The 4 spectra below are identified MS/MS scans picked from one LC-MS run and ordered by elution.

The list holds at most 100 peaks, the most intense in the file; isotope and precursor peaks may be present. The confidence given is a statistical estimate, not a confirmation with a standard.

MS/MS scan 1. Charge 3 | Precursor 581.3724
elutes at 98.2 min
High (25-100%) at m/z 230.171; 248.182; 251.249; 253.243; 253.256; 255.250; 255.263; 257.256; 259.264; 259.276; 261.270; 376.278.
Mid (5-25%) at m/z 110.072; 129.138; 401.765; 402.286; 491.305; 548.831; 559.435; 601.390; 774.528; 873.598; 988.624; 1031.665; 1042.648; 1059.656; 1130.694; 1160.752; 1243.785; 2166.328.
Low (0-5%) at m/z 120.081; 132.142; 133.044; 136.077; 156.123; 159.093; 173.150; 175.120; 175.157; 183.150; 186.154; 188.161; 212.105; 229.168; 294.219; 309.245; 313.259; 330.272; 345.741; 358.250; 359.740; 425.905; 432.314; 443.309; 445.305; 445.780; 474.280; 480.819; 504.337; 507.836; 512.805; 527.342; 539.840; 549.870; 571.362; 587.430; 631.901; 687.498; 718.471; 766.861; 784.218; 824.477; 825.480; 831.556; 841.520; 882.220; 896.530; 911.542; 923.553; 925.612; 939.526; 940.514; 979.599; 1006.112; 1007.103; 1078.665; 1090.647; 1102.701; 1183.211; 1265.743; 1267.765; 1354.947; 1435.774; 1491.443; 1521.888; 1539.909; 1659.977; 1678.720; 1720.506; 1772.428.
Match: [TMT6plex]-K[TMT6plex]MLPNVPQK[TMT6plex] (probable, 90%)
Formula: C71[13C]12H143N16[15N]3O18S
Bonds covered: 7 of 8
Protein: Copine-3 (MGAL_10B054994, A0A8B6HA48)
Order not shown by the fragments: P4-N5
Ion assignments: reporter ion at 129.138, tag ion at 230.171, b1++ at 294.219, b2++ at 359.740, y1 at 376.278, y2 at 504.337, a1 at 559.435, b6++ at 571.362, b1 at 587.430, y3 at 601.390, b2 at 718.471, b3 at 831.556, b5 at 1042.648

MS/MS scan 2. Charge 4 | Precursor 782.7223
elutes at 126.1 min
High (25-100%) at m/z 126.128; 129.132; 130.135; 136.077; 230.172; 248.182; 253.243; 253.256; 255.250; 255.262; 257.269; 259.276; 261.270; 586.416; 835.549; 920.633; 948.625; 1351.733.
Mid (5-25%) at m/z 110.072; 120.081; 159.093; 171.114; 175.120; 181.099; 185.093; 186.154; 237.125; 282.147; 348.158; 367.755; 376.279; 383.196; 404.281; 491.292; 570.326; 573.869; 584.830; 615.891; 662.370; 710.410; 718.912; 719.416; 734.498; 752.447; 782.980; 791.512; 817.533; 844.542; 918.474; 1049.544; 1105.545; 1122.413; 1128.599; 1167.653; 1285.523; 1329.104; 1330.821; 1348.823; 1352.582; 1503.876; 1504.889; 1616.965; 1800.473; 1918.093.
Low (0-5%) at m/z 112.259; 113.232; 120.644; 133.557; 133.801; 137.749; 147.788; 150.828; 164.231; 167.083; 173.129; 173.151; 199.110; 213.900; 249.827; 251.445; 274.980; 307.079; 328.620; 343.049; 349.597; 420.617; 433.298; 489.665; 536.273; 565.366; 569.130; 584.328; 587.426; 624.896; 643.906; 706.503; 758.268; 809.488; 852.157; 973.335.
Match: [TMT6plex]-K[TMT6plex]FTLPTTTYIGGSETEK[TMT6plex]PLK[TMT6plex] (probable, 90%)
Formula: C133[13C]16H243N27[15N]4O40
Bonds covered: 9 of 19
Protein: 2-oxoglutarate dehydrogenase, mitochondrial (MGAL_10B090584, A0A8B6D0A9)
Order not shown by the fragments: K1-F2, P5-T6, G11-K17, P18-L19
Ion assignments: imm F at 120.081, reporter ion at 126.128, reporter ion at 129.132, reporter ion at 130.135, imm Y at 136.077, tag ion at 230.172, b2++ at 367.755, y1 at 376.279, b6-NH3++ at 565.366, b6++ at 573.869, y3 at 586.416, b7-NH3++ at 615.891, a2 at 706.503, b2 at 734.498, y10++ at 752.447, b3-H2O at 817.533, b3 at 835.549, a4 at 920.633, b4 at 948.625, b8-H2O at 1330.821, b8 at 1348.823, y10 at 1503.876, y10 13C at 1504.889, y11 at 1616.965

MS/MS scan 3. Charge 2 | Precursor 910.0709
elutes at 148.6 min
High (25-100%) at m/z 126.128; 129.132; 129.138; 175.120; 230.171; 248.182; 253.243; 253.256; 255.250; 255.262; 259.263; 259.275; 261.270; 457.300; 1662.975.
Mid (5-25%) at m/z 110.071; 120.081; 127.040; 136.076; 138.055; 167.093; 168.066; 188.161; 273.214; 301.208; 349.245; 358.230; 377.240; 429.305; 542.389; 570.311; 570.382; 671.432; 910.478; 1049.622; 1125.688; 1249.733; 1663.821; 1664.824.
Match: [TMT6plex]-AGVITVAGLGGIVLGHR (probable, 90%)
Formula: C79[13C]4H144N23[15N]O21
Bonds covered: 8 of 16
Protein: MICOS complex subunit (MGAL_10B004737, A0A8B6DVZ6)
Order not shown by the fragments: A7-G11, I12-H16
Ion assignments: imm H at 110.071, reporter ion at 126.128, reporter ion at 129.132, reporter ion at 129.138, y1 at 175.120, tag ion at 230.171, a1 at 273.214, b1 at 301.208, b2 at 358.230, a3 at 429.305, b3 at 457.300, a4 at 542.389, b4 at 570.382, b5 at 671.432, y11 at 1049.622, b11 at 1125.688, y13 at 1249.733

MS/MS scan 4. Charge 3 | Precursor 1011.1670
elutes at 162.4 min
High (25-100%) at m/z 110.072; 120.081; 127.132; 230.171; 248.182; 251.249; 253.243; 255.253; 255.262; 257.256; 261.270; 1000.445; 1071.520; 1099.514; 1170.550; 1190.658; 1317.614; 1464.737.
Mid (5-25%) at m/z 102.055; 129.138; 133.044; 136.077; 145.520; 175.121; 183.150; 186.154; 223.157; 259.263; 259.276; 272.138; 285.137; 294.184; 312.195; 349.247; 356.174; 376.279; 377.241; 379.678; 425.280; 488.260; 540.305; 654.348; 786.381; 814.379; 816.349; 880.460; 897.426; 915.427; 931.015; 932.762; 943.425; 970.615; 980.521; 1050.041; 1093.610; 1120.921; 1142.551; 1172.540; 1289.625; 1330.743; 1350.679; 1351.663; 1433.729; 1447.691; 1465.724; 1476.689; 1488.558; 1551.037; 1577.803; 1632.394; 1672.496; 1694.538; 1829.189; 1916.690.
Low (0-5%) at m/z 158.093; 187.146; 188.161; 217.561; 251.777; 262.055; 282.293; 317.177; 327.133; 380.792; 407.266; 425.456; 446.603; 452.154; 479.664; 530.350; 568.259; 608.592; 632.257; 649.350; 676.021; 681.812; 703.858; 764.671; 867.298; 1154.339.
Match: [TMT6plex]-FYNC[Carbamidomethyl]EGVAFHINC[Carbamidomethyl]PITLLYNSNR (secure, 99%)
Formula: C133[13C]4H204N35[15N]O38S2
Bonds covered: 15 of 22
Protein: Chitin-binding type-2 domain-containing protein (MGAL_10B026375, A0A8B6G2X8)
Order not shown by the fragments: H10-I11, T16-N22
Ion assignments: imm E at 102.055, imm H at 110.072, imm F at 120.081, reporter ion at 127.132, reporter ion at 129.138, imm C(cam) at 133.044, imm Y at 136.077, y1-NH3 at 158.093, y1 at 175.121, tag ion at 230.171, y2-NH3 at 272.138, int FH at 285.137, int PIT-H2O at 294.184, int PIT at 312.195, a1 at 349.247, int AFH at 356.174, b1 at 377.241, int PITL at 425.280, b2 at 540.305, b3 at 654.348, a4 at 786.381, b4 at 814.379, a5 at 915.427, b5 at 943.425, y8 at 980.521, b6 at 1000.445, a7 at 1071.520, y9 at 1093.610, b7 at 1099.514, a8 at 1142.551, b8 at 1170.550, y10 at 1190.658, a9 at 1289.625, b9 at 1317.614, y11 at 1350.679, y12 at 1464.737

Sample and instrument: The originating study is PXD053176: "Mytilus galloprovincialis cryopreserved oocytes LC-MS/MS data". The sample was prepared from Mytilus galloprovincialis. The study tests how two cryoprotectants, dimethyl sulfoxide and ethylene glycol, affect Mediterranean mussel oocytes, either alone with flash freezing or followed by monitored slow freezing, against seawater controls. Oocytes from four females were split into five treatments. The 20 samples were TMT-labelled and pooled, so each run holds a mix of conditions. Sample details: material: oocytes; multiplexed conditions: seawater control, DMSO 1.5 M, ethylene glycol 1.5 M, each cryoprotectant with flash freezing or monitored slow freezing; fraction: 8. The protease used was trypsin. Analysis was carried out on LTQ Orbitrap Elite.